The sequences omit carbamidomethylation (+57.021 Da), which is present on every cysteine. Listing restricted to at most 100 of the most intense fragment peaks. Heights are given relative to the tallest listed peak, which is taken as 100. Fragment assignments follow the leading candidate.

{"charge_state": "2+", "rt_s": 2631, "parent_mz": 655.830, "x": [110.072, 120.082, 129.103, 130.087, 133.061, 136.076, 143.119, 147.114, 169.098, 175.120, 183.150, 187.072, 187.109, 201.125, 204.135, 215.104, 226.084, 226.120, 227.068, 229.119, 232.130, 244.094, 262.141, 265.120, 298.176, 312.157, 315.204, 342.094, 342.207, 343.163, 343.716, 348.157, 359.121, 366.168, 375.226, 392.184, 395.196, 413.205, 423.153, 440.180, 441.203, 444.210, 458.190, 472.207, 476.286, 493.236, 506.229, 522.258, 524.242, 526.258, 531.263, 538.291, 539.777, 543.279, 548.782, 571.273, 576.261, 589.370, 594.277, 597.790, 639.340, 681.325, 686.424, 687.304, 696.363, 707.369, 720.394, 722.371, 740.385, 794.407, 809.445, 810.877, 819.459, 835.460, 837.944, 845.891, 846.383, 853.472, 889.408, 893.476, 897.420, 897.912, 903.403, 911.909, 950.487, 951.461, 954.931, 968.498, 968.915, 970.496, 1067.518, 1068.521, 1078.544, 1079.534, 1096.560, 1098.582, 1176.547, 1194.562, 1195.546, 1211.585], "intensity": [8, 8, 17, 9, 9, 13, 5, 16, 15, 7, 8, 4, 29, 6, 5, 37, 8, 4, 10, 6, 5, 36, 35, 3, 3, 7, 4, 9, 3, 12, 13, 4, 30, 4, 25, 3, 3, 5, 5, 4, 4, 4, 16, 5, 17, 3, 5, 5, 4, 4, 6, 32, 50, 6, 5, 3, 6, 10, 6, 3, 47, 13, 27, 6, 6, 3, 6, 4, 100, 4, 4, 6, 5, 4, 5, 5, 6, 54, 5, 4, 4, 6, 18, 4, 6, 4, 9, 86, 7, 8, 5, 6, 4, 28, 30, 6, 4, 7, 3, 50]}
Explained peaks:
| m/z | ion |
|---|---|
| 147.114 | y1 +K |
| 262.141 | y2 +D |
| 375.226 | y3 +L |
| 538.291 | y4 +Y |
| 639.340 | y5 +T |
| 740.385 | y6 +T |
| 853.472 | y7 +L |
| 968.498 | y8 +D |
| 1096.560 | y9 +Q |
| 548.782 | y9++ |
| 1211.585 | y10 +D |
| 215.104 | b2 +VD |
| 343.163 | b3 +Q |
| 458.190 | b4 +D |
| 571.273 | b5 +L |
| 129.103 | y1-H2O |
| 130.087 | y1-NH3 |
| 722.371 | y6-H2O |
| 835.460 | y7-H2O |
| 950.487 | y8-H2O |
| 1078.544 | y9-H2O |
| 1079.534 | y9-NH3 |
| 539.777 | y9-H2O++ |
| 1194.562 | y10-NH3 |
| 440.180 | b4-H2O |
| 187.109 | a2 |
| 543.279 | a5 |
| 201.125 | internal-DL-CO |
| 229.119 | internal-DL |
| 244.094 | internal-DQ |
| 265.120 | internal-TY |
| 348.157 | internal-TTY-H2O |
| 359.121 | internal-DQD |
| 366.168 | internal-TTY |
| 392.184 | internal-YLD |
| 472.207 | internal-DQDL |
| 136.076 | immonium Y |
Interpretation: VDQDLTTYLDK (0.99)
Mods: none | Molecular formula: C57H91N13O22 | Explained intensity: 67% | Bond coverage: 10 of 10 | Source protein: Cyclin-dependent kinase 6 (CDK6, Q00534) | Taxon: Homo sapiens | Precursor neutral mass: 1309.645 Da | Order not fixed by the main ion series: none

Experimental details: Material from Homo sapiens was analysed. The data were collected using HCD fragmentation.